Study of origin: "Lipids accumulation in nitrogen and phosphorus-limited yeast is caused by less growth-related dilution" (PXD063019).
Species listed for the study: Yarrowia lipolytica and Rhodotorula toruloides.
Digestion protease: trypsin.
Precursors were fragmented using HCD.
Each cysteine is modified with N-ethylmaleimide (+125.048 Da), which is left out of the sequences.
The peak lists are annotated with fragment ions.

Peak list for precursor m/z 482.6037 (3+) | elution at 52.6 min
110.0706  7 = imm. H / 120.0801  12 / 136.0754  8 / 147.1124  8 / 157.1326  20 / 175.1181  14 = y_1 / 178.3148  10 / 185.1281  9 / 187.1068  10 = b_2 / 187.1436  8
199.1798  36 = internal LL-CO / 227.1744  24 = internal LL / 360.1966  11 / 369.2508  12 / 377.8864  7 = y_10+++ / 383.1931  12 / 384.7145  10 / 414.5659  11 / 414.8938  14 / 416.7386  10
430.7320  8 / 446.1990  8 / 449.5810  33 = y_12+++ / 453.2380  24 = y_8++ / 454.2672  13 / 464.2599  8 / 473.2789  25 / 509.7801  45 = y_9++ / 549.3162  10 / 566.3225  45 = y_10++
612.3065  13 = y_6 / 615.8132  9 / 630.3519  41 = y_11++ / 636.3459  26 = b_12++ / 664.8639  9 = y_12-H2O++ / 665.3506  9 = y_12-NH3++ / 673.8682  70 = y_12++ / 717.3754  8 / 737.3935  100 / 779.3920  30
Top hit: VSQLLHRPPAGDR
Assignment confidence: very high
Precursor mass error: -0.4 ppm
Share of listed intensity explained: 52%
Bonds covered: 7 of 12
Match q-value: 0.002
Measured neutral mass: 1444.789 Da
Order taken from the database: H6-R7, P8-D12